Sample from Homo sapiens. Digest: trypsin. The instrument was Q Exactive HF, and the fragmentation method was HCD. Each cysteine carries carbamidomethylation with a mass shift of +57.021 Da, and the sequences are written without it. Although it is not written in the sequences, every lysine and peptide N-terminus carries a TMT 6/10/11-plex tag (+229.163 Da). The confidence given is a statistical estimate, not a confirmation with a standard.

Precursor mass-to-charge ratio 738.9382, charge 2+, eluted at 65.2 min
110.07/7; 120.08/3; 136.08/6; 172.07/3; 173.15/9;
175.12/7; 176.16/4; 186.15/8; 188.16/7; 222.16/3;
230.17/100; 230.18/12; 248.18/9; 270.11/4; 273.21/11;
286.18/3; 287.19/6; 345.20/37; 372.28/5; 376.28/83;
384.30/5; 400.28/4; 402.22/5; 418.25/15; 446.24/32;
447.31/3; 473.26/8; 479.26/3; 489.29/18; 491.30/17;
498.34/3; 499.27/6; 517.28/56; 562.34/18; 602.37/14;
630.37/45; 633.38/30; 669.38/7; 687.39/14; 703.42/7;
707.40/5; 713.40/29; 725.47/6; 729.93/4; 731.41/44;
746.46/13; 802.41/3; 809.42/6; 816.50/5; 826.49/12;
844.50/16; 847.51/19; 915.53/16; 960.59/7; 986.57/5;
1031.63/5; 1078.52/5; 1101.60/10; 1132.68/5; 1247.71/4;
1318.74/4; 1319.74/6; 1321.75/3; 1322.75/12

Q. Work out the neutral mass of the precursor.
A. 1475.862 Da, calculated as (m/z − 1.00728) × 2.

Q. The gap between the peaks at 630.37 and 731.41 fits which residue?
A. The interval measures 101.04 and matches threonine (T), residue mass 101.05.

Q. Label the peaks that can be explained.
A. 230.17 intact tag, 286.18 internal TAL, 345.20 b1, 376.28 y1, 418.25 a2, 446.24 b2, 489.29 a3, 491.30 y2, 499.27 b3-H2O, 517.28 b3, 562.34 y3, 602.37 a4, 630.37 b4, 633.38 y4, 703.42 a5, 713.40 b5-H2O, 729.93 p-H2O(2+), 731.41 b5, 746.46 y5, 816.50 a6, 826.49 b6-H2O, 844.50 b6, 847.51 y6, 915.53 b7, 960.59 y7, 986.57 b8, 1031.63 y8, 1101.60 b9, 1132.68 y9

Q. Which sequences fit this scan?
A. DTALTIAADK
Confidence: confident
Close rivals: none

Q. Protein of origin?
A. Ankyrin repeat and KH domain-containing protein 1 (ANKHD1, Q8IWZ3), residues 1293 to 1302; the same sequence is also encoded elsewhere (other genes: 1).

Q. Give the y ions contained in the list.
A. y1, y2, y3, y4, y5, y6, y7, y8 and y9.

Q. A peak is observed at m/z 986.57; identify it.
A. That's b8 at m/z 986.57, in other words the first 8 residues (DTALTIAA), charge 1+.

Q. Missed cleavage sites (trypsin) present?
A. None were missed.